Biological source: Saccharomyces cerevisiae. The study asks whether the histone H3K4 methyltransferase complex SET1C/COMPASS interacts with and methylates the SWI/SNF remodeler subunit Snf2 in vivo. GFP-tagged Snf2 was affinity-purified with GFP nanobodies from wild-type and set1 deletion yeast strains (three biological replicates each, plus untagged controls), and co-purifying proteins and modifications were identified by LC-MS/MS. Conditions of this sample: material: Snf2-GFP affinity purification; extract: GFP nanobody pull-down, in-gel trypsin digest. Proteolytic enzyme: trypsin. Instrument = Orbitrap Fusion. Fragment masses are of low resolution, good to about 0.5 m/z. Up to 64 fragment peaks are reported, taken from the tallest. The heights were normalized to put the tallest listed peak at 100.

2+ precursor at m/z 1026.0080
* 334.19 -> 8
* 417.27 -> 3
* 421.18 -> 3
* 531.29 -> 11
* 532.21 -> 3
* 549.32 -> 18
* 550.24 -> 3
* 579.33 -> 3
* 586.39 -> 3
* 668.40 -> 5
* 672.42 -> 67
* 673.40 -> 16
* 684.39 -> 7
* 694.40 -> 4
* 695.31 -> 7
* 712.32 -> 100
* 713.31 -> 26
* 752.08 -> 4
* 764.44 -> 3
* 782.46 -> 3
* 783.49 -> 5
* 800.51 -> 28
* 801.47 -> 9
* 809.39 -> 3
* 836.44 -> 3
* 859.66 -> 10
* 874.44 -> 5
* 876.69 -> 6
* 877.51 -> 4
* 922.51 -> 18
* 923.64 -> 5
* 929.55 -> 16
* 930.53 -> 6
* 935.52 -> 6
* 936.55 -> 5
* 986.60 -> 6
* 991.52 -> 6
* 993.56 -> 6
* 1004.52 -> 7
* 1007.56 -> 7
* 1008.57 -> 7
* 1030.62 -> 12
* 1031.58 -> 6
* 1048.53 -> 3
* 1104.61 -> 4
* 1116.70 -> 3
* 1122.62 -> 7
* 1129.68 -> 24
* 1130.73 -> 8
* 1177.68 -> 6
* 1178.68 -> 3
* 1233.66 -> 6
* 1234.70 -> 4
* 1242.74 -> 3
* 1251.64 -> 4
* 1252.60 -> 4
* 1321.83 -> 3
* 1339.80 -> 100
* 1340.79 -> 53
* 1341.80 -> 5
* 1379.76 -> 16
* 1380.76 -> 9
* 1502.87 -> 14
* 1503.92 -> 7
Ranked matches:
- [Carbamidomethyl]-FESQYPIVTEQPSAEIR 65%
- FE[Carbamidomethyl]SQYPIVTEQPSAEIR 10%
Same sequence; the site is what is uncertain.
Ions assigned (top candidate):
y12: 1339.80
b5: 712.32
y6: 672.42
y12 isotope: 1340.79
y7: 800.51
b5 isotope: 713.31
y10: 1129.68
b7: 922.51
b4: 549.32
b11: 1379.76
y6 isotope: 673.40
y8: 929.55
y13: 1502.87
y9: 1030.62
b4-H2O: 531.29
y15++: 859.66
b11 isotope: 1380.76
y7 isotope: 801.47
b2: 334.19
y10 isotope: 1130.73
b5-NH3: 695.31
a5: 684.39
b8-NH3: 1004.52
y13 isotope: 1503.92
b9: 1122.62
a8: 993.56
y9 isotope: 1031.58
y8 isotope: 930.53
b10-H2O: 1233.66
b7 isotope: 923.64
y7-NH3: 783.49
b5-H2O: 694.40
y13++: 752.08
b9-H2O: 1104.61
b10: 1251.64
b10 isotope: 1252.60
b3: 421.18
b4 isotope: 550.24
y3: 417.27
y7-H2O: 782.46
b6: 809.39
y12-H2O: 1321.83
y11: 1242.74